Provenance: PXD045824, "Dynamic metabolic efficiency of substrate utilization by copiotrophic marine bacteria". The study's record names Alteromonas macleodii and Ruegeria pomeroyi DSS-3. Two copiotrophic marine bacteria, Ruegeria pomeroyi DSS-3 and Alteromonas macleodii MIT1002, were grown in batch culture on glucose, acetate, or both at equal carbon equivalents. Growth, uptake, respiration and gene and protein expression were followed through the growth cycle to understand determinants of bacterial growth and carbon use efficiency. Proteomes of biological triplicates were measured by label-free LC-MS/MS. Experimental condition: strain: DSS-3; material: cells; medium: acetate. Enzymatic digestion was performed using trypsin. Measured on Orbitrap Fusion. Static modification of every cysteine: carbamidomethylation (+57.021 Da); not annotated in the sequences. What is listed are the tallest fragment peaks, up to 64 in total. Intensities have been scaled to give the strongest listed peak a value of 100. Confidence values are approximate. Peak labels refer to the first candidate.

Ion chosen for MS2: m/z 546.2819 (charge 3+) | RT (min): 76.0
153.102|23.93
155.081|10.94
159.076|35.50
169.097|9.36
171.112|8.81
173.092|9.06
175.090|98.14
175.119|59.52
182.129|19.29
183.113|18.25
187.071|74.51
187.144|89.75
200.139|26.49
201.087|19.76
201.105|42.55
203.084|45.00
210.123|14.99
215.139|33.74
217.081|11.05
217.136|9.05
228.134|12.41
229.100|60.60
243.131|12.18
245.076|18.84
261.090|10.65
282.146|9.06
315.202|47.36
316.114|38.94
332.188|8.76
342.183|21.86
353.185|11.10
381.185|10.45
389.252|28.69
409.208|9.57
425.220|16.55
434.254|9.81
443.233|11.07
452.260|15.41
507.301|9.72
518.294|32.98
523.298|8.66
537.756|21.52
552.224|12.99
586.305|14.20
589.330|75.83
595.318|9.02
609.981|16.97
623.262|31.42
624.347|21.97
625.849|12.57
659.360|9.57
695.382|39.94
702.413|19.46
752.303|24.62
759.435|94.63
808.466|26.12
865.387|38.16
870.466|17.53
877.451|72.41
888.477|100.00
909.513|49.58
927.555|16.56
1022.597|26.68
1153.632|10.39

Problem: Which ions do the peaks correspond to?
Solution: y3+ at 315.202, y4+ at 452.260, y5+ at 523.298, y6+ at 624.347, y7+ at 695.382, y8+ at 808.466, y9+ at 909.513, y10+ at 1022.597, y11+ at 1153.632, y12++ at 625.849, b2+ at 187.071, b3+ at 316.114, y2-H2O+ at 200.139, a2+ at 159.076, internal PMI at 342.183, internal ATAH at 381.185, internal PMIT at 443.233

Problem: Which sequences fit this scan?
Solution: ADEAPMITLATAHPAK (almost certain)

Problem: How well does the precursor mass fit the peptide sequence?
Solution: Since the calculated m/z is 546.2836, the error works out to -3.2 ppm.